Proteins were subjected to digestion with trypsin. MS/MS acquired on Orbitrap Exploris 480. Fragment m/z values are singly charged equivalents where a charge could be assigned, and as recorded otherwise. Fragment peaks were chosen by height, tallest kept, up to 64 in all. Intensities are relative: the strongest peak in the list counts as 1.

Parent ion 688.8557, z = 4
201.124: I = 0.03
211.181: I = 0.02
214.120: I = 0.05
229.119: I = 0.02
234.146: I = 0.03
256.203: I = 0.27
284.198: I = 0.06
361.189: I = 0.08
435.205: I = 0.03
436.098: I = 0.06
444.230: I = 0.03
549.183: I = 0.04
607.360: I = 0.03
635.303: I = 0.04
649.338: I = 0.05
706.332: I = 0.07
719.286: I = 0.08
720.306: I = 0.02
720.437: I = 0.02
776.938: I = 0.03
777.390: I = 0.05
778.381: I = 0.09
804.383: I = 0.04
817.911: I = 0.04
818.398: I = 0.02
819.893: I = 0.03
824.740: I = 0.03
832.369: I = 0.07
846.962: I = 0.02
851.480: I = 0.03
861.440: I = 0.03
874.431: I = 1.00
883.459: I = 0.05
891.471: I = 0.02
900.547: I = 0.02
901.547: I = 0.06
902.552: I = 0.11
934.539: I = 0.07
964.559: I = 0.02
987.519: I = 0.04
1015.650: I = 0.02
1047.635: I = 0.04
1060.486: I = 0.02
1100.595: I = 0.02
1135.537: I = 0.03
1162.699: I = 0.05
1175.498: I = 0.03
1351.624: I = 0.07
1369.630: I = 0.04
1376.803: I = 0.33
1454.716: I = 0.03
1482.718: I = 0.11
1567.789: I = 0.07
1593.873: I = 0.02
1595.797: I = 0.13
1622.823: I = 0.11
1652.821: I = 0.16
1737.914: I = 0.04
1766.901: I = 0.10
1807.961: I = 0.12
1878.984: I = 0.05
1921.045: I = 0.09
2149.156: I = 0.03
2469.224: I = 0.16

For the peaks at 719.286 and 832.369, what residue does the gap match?
A gap of 113.083 fits leucine or isoleucine (L/I), residue mass 113.084.

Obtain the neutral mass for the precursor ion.
It is 2751.394 Da, since (m/z − 1.00728) × 4 gives that value.

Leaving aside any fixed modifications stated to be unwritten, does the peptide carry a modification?
Modified: yes (carbamidomethylation on the N-terminus, carbamidomethylation on C3 and carbamidomethylation on C4).

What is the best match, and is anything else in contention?
[Carbamidomethyl]-LIC[Carbamidomethyl]C[Carbamidomethyl]DILDVLDKHLIPAANTGESK (prob. 0.85)

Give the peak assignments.
874.431: y9; 256.203: a2; 1652.821: b13; 2469.224: y22; 1807.961: y17; 1921.045: y18; 719.286: b5; 832.369: b6; 706.332: y7; 436.098: C[Carbamidomethyl]C[Carbamidomethyl]D internal; 284.198: b2; 883.459: b14++; 1878.984: b15; 804.383: a6; 987.519: y10; 635.303: y6; 817.911: b13-H2O++; 549.183: IC[Carbamidomethyl]C[Carbamidomethyl]D internal; 2149.156: y20; 234.146: y2; 861.440: y23+++; 201.124: DI-CO internal; 444.230: b3; 1593.873: y15; 818.398: b13-NH3++; 1100.595: y11; 229.119: DI internal; 846.962: y16++; 1060.486: b8

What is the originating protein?
14-3-3 protein epsilon (YWHAE, P62258), residues 95 to 118.

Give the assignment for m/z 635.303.
At m/z 635.303 the ion is y6, which denotes the last 6 residues (NTGESK), charge 1+.